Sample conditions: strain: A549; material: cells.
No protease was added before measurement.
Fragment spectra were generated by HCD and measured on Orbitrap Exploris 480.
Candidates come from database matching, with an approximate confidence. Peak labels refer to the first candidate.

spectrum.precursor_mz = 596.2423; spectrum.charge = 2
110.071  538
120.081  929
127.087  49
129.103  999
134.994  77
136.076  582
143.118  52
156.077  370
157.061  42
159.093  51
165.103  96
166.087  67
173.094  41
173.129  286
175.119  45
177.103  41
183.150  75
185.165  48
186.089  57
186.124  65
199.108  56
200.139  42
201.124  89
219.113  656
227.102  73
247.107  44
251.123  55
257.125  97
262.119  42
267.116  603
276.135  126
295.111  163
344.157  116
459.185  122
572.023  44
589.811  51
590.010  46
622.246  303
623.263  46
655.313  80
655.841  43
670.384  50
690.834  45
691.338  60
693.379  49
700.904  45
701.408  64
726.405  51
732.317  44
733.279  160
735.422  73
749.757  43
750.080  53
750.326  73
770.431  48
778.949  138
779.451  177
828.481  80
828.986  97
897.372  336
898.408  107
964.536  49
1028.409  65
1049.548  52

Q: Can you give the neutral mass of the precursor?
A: Neutral mass = 2 × (m/z − 1.00728) = 1190.470 Da.

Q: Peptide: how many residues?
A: Residues: 9.

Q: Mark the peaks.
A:
156.077  y1
257.125  y2
344.157  y3
459.185  y4
622.246  y5
897.372  y7
1028.409  y8
295.111  b2
733.279  y6-NH3
267.116  a2
276.135  internal FQ
110.071  imm H
120.081  imm F
136.076  imm Y

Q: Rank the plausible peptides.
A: YMFQYDSTH
Estimated probability: 0.99